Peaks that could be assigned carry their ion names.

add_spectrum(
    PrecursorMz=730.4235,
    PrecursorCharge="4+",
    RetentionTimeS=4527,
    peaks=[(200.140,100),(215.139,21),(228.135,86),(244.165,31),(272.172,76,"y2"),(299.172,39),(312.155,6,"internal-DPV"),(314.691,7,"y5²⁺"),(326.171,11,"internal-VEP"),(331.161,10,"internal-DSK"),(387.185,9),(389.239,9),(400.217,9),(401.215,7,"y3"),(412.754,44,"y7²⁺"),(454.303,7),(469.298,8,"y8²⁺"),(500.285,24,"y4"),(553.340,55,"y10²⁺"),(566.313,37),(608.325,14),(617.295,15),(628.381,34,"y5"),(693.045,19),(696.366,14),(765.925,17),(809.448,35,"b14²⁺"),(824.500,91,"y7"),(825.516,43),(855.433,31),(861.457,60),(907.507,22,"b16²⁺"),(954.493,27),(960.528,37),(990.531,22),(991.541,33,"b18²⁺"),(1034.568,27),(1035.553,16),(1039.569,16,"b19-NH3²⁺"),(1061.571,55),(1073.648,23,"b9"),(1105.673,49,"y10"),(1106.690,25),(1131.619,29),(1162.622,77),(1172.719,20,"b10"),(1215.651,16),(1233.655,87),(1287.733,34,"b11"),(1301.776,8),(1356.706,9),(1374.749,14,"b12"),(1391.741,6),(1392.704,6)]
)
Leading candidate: LLSLLRDVYVDSKDPVPALPVKVEPR
Confidence in the match: 90%
Modifications: none
Precursor mass error: +0.3 ppm
Intensity explained: 38%
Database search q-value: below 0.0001
Source protein: NADH dehydrogenase [ubiquinone] 1 alpha subcomplex assembly factor 4 (Ndufaf4, Q9D1H6)
Location: 61-86
Neutral mass: 2917.665 Da
Apparently also in the isolation window: NLATTVTEEILEK/2 at m/z 730.90, with 228.14 [b2]; 299.17 [b3]; 389.24 [y3]; 400.22 [b4]; 861.46 [y7]; 960.53 [y8]; 1061.57 [y9]; 1162.62 [y10]; 1233.66 [y11]

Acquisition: Organism of origin: Mus musculus. Conditions of this sample: material: nuclear extract; extract: GFP-trap immunoprecipitate. Protease used: trypsin. Fragmentation by HCD; spectra measured on Q Exactive HF-X.